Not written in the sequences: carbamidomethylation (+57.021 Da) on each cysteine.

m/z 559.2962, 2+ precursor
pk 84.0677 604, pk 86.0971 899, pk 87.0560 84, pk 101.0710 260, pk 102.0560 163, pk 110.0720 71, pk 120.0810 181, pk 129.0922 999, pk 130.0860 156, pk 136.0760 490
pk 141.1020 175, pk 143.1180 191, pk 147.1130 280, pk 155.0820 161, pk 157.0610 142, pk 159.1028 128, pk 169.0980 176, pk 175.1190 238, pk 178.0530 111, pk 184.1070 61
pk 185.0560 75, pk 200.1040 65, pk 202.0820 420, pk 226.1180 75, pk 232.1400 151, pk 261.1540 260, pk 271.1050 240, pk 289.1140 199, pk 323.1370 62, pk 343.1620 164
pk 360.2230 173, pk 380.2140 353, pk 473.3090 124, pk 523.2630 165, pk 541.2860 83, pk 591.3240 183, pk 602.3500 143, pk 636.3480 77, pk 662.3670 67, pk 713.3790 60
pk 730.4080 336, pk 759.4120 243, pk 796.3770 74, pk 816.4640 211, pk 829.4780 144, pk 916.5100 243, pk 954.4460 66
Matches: {"SNSVQEIVNK": "99%"}
Modifications: none
Chemical formula: C46H80N14O18
Explained intensity: 43%
Backbone bonds with an ion: 8 of 9
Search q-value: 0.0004
Neutral mass: 1116.578 Da
Residues the ladder does not order: S1-N2
Explained peaks:
immonium L/I: 86.0971
immonium N: 87.0560
immonium Q: 101.0710
immonium E: 102.0560
y1-17: 130.0860
y1: 147.1130
b2-17: 185.0560
b2: 202.0820
y2: 261.1540
b3-18: 271.1050
b3: 289.1140
y3: 360.2230
y4: 473.3090
y5: 602.3500
y6-17: 713.3790
y6: 730.4080
y7: 829.4780
y8: 916.5100
b9-17: 954.4460

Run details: The sample was taken from Xenopus laevis. Protease used: trypsin. Recorded on Q Exactive.